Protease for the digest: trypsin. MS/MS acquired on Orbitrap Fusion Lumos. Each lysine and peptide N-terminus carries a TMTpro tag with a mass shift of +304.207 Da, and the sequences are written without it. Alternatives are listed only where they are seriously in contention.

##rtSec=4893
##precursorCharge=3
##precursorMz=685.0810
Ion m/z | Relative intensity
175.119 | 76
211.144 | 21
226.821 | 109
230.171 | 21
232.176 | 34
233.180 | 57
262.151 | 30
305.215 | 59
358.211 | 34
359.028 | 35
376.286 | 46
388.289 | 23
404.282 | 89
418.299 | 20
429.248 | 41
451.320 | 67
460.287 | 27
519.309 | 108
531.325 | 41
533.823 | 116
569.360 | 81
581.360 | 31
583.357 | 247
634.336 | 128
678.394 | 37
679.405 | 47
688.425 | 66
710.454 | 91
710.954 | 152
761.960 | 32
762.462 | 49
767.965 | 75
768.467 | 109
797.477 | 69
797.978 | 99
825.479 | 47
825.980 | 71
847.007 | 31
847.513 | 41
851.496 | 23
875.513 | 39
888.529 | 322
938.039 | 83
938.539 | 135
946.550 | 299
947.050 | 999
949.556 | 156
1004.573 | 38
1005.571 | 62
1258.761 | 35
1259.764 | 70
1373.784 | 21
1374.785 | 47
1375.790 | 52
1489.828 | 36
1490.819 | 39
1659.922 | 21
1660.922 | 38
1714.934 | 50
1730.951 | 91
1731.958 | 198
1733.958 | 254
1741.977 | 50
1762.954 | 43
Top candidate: VDDKVPLFAVVSR
Chance of being right: 99%
Elemental formula: C82[13C]14H159N19[15N]4O25
Calculated monoisotopic mass: 2052.2229 Da
Intensity explained: 41%
Bond coverage: 11 of 12
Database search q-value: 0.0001
Ion assignments:
175.119  y1
262.151  y2
305.215  whole tag
358.211  int. PLF
376.286  a1
404.282  b1
429.248  int. PLFA
460.287  y4
519.309  b2
531.325  y5
533.823  b4++
583.357  b5++
634.336  b3
678.394  y6
679.405  precursor-NH3+++
688.425  b7++
710.454  y10++
710.954  y10++ iso1
761.960  b8++
762.462  b8++ iso1
767.965  y11++
768.467  y11++ iso1
797.477  b9++
797.978  b9++ iso1
825.479  y12++
825.980  y12++ iso1
847.007  b10++
847.513  b10++ iso1
888.529  y8